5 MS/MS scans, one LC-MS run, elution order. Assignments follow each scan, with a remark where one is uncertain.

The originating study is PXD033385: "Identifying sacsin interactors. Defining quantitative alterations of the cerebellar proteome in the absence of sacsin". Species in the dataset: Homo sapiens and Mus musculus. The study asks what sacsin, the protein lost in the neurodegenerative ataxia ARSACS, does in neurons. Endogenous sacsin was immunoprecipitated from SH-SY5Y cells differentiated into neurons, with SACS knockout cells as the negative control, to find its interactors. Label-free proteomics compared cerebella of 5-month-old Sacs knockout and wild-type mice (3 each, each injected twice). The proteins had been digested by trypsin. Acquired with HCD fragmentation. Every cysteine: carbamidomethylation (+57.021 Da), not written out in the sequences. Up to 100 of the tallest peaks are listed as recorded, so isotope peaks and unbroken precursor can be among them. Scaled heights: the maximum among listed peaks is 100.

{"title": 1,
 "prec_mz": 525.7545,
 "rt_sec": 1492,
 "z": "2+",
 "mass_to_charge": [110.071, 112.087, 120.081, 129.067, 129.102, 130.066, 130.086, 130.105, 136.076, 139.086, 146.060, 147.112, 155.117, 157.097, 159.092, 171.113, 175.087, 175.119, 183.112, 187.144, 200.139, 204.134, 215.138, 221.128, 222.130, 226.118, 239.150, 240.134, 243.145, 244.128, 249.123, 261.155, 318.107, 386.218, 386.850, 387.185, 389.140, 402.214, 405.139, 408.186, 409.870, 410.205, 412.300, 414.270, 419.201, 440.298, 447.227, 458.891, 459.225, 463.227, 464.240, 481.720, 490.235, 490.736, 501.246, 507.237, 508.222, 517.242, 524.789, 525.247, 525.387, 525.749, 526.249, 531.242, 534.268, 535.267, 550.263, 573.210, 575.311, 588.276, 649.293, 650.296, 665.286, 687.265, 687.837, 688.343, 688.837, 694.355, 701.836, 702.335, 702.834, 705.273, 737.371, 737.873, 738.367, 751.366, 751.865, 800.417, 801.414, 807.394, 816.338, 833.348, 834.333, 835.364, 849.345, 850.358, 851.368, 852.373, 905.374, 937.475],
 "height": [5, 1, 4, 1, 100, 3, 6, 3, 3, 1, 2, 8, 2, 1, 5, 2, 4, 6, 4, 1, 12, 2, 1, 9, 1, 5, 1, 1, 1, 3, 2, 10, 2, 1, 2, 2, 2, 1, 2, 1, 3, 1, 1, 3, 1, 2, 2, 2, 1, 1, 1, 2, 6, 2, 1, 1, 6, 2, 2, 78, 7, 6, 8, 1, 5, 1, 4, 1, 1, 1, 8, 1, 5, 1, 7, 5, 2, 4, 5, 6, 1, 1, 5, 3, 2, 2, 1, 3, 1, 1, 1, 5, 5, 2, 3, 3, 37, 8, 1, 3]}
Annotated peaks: {"147.112": "y1 +K", "261.155": "y2 +N", "463.227": "y3 +W(ox)", "550.263": "y4 +S", "665.286": "y5 +D", "851.368": "y6 +W", "490.235": "y7++ +K", "200.139": "b2 +AK", "386.218": "b3 +W", "501.246": "b4 +D", "588.276": "b5 +S", "129.102": "y1-H2O", "130.086": "y1-NH3", "243.145": "y2-H2O", "244.128": "y2-NH3", "834.333": "y6-NH3", "481.720": "y7-NH3++", "183.112": "b2-NH3", "517.242": "parent-NH3++", "405.139": "int DSW(ox)", "159.092": "imm. W", "130.105": "y1-H2O 13C", "490.736": "y7++ 13C", "852.373": "y6 13C"}
Interpretation: AKWDSW(ox)NK
Posterior probability: 70%
Next best: other - 30%

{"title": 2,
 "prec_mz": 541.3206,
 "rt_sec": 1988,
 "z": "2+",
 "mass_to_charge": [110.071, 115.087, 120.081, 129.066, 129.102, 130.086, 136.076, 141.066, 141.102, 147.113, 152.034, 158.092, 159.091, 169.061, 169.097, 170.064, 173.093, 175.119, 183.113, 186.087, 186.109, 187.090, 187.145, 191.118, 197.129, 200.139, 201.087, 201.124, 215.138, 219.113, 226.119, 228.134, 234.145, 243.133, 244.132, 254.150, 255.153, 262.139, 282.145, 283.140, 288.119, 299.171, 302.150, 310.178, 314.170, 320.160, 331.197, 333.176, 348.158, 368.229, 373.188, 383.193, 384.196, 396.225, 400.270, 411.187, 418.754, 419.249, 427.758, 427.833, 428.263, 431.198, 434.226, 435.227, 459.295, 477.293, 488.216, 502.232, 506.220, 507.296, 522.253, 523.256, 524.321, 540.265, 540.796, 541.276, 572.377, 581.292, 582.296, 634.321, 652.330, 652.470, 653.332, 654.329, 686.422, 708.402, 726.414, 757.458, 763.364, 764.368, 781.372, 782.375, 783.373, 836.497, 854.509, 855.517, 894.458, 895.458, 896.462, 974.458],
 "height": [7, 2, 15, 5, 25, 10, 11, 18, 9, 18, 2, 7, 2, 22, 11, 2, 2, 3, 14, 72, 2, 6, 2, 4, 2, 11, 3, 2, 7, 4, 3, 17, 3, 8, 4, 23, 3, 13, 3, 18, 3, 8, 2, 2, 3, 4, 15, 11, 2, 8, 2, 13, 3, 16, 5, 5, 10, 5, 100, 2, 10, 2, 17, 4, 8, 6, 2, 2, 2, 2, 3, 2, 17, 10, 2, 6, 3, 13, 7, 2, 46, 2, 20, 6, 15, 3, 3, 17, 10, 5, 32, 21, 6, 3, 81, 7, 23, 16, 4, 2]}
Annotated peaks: {"147.113": "y1 +K", "234.145": "y2 +S", "331.197": "y3 +P", "459.295": "y4 +K", "572.377": "y5 +L", "686.422": "y6 +N", "757.458": "y7 +A", "854.509": "y8 +P", "427.758": "y8++", "477.293": "y9++ +V", "129.066": "b2 +GA", "228.134": "b3 +V", "396.225": "b5 +PA", "129.102": "y1-H2O", "130.086": "y1-NH3", "314.170": "y3-NH3", "836.497": "y8-H2O", "418.754": "y8-H2O++", "419.249": "y8-NH3++", "200.139": "a3", "368.229": "a5", "283.140": "int PAN", "299.171": "int ANL", "524.321": "int PANLK", "428.263": "y8++ 13C", "855.517": "y8 13C"}
Interpretation: GAVPANLKPSK
Posterior probability: 99%
Next best: none

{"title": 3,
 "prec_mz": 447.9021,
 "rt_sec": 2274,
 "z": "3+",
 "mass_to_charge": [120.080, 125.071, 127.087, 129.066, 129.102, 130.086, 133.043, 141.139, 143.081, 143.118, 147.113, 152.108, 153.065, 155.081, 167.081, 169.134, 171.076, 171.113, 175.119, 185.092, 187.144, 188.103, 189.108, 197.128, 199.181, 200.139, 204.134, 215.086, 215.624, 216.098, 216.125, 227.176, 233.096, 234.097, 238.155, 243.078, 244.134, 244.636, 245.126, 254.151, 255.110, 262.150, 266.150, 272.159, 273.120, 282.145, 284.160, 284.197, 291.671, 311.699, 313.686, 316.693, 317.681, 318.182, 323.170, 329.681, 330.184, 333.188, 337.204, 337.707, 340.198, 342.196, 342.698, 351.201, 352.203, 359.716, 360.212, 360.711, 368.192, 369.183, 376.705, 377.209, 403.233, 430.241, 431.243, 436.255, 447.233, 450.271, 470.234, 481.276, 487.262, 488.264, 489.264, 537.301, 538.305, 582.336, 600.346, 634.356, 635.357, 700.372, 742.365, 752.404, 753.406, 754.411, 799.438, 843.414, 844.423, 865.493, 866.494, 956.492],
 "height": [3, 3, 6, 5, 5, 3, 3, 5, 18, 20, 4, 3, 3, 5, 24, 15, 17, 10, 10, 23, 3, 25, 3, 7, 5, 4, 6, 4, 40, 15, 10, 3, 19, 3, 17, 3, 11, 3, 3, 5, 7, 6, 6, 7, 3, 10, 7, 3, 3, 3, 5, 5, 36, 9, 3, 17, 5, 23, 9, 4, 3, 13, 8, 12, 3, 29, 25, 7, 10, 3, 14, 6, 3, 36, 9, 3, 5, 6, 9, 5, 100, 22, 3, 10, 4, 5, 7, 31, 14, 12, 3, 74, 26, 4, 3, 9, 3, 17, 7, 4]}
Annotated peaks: {"175.119": "y1 +R", "262.150": "y2 +S", "333.188": "y3 +A", "430.241": "y4 +P", "215.624": "y4++", "487.262": "y5 +G", "244.134": "y5++", "600.346": "y6 +I", "342.196": "y7++ +T(-h2o)", "843.414": "y8 +C", "956.492": "y9 +I", "216.098": "b2 +NT", "273.120": "b3 +G", "470.234": "y5-NH3", "582.336": "y6-H2O", "291.671": "y6-H2O++", "255.110": "b3-H2O", "368.192": "b4-H2O", "481.276": "b5-H2O", "188.103": "a2", "245.126": "a3", "254.151": "int T(-h2o)IG", "272.159": "int TGI", "284.197": "int GII", "351.201": "int T(-h2o)IGP", "133.043": "imm. C(cam)", "189.108": "a2 13C", "216.125": "y4++ 13C", "244.636": "y5++ 13C", "342.698": "y7++ 13C", "352.203": "int T(-h2o)IGP 13C", "431.243": "y4 13C", "488.264": "y5 13C", "489.264": "y5 13C2", "844.423": "y8 13C"}
Interpretation: NTGIICT(-h2o)IGPASR
Posterior probability: 85%
Next best: other - 15%

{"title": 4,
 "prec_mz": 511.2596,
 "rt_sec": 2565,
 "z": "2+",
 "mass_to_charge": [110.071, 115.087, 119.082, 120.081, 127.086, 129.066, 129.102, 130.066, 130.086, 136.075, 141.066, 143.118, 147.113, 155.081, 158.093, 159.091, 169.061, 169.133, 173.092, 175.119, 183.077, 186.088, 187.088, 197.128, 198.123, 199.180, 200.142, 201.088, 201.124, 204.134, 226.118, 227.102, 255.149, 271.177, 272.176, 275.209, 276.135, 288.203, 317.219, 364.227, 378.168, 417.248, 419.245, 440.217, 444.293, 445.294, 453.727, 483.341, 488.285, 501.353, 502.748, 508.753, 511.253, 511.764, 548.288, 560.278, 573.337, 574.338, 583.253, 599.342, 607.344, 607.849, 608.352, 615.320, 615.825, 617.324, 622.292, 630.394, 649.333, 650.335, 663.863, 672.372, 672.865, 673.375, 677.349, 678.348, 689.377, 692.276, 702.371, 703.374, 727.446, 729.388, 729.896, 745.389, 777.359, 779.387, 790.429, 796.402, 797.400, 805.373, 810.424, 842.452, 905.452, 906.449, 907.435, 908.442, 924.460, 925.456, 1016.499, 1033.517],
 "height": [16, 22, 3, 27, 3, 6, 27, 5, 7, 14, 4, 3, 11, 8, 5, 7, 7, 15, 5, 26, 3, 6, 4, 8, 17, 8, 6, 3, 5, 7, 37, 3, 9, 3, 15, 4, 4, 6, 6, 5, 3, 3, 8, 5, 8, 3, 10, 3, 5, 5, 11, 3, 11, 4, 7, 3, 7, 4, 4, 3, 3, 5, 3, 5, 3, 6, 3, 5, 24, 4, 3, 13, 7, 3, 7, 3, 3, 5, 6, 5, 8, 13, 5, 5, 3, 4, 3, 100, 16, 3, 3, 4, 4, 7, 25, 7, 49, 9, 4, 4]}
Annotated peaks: {"175.119": "y1 +R", "419.245": "y3 +LM", "548.288": "y4 +E", "649.333": "y5 +T", "796.402": "y6 +F", "924.460": "y7 +Q", "226.118": "b2 +PQ", "158.093": "y1-NH3", "906.449": "y7-H2O", "907.435": "y7-NH3", "453.727": "y7-H2O++", "198.123": "a2", "502.748": "parent-NH3++", "276.135": "int QF", "378.168": "int FTE", "120.081": "imm. F", "650.335": "y5 13C", "797.400": "y6 13C", "908.442": "y7-NH3 13C", "925.456": "y7 13C"}
Interpretation: PQFTELMR
Posterior probability: 99%
Next best: none

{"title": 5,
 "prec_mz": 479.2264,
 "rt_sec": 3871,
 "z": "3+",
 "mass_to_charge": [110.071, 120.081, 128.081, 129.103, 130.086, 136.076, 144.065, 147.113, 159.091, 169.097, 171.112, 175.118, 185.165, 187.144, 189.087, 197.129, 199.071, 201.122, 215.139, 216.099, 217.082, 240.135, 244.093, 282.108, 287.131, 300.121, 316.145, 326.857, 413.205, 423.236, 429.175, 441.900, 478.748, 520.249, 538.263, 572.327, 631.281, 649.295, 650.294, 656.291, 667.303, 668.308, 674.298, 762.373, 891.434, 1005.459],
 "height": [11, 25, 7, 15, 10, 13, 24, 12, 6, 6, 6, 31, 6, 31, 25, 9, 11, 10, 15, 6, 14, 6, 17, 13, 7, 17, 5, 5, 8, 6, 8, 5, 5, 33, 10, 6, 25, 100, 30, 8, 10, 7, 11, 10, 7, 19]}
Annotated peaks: -
Interpretation: unknown